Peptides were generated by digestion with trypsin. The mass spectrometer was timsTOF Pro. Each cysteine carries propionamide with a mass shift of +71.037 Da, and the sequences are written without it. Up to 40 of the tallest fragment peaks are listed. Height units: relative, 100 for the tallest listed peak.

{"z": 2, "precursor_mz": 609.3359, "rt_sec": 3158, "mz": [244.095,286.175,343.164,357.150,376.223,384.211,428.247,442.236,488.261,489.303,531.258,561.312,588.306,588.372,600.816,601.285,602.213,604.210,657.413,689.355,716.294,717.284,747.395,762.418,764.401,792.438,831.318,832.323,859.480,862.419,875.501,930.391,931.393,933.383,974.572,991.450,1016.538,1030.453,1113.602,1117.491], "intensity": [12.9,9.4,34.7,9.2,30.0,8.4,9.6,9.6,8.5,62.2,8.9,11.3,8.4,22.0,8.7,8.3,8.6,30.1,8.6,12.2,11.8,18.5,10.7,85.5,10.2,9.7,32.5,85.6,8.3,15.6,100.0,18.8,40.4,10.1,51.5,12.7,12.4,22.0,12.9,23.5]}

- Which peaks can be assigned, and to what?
  * 376.22 = y_3+ +TQK
* 489.30 = y_4+ +L
* 588.37 = y_5+ +V
* 762.42 = y_6+ +C
* 875.50 = y_7+ +L
* 974.57 = y_8+ +V
* 244.10 = b_2+ +NE
* 343.16 = b_3+ +V
* 286.18 = y_5-NH3++
* 600.82 = parent-NH3++

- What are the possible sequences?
  NEVLCVLTQK
Estimated confidence: high